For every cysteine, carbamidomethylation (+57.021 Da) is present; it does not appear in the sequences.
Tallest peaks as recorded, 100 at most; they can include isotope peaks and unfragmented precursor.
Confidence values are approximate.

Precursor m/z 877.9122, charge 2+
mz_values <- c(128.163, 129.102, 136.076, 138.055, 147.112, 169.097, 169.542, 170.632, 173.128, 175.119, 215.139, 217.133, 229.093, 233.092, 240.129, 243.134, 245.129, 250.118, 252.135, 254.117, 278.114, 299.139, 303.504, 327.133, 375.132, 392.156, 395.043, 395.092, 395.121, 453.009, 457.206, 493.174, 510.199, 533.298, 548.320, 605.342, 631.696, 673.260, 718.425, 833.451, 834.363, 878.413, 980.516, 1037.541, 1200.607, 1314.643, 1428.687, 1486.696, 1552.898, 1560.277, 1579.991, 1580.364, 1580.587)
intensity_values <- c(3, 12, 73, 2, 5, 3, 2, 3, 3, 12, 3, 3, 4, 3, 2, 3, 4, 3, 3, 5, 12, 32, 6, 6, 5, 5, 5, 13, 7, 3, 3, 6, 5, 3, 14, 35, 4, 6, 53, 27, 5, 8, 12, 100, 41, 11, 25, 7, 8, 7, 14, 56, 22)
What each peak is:
136.076,imm. Y
175.119,y_1
229.093,int(NN)
250.118,int(YN-CO)
278.114,int(YN)
299.139,a_2
327.133,b_2
392.156,int(YNN)
548.320,y_4
605.342,y_5
718.425,y_6
833.451,y_7
980.516,y_8
1037.541,y_9
1200.607,y_10
1314.643,y_11
1428.687,y_12
Sequences that fit:
  YYNNYGFDLGPLYR (confidence 99%)
PTMs: none
Elemental formula: C84H111N19O23
Theoretical neutral mass: 1753.8100 Da
Explained intensity: 65%
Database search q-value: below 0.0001
Observed mass: 1753.810 Da
Order not fixed by the main ion series: P11-Y13

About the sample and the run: Sample: Schistosoma mansoni. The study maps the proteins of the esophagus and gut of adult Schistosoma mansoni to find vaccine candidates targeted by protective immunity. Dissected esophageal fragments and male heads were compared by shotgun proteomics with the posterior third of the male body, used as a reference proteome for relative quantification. Cleavage enzyme: trypsin.